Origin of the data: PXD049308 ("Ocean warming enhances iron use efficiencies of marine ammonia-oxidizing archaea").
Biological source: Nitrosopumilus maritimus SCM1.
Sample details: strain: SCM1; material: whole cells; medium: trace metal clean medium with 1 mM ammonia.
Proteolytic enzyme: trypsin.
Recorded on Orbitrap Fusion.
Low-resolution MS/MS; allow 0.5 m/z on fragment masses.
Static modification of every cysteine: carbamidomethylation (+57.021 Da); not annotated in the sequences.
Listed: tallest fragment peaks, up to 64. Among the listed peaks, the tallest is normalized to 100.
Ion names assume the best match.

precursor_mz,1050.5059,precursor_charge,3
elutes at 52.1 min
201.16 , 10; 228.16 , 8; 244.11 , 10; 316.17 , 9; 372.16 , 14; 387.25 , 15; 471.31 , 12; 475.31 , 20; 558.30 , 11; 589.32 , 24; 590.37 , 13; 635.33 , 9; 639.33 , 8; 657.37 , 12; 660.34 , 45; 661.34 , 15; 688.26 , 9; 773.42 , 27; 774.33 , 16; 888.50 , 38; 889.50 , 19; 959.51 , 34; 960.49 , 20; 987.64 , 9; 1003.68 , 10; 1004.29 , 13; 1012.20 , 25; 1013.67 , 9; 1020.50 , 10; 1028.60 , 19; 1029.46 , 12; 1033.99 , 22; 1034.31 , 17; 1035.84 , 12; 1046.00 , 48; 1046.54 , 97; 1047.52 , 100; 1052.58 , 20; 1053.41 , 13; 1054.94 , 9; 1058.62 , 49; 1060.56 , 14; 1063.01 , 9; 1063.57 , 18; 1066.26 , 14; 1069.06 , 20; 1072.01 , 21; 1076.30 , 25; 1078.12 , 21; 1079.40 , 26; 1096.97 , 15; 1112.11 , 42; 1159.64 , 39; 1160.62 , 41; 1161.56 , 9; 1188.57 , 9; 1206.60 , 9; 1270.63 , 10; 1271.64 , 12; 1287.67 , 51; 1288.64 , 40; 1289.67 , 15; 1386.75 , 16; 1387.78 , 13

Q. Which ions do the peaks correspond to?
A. 475.31 (y4); 589.32 (y5); 660.34 (y6); 773.42 (y7); 888.50 (y8); 959.51 (y9); 1046.54 (y10); 1159.64 (y11); 1287.67 (y12); 1386.75 (y13); 201.16 (b2); 316.17 (b3); 387.25 (b4); 1020.50 (b10); 1206.60 (b12); 1052.58 (b20^2); 1270.63 (y12-NH3); 1188.57 (b12-H2O); 661.34 (y6 M+1); 774.33 (y7 M+1); 889.50 (y8 M+1); 960.49 (y9 M+1); 1288.64 (y12 M+1); 1387.78 (y13 M+1)

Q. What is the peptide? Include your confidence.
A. TVDAFGNSLDSVSVDQQVQISADLANGQDR
Est. probability: 0.99

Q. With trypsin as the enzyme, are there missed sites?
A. No, none.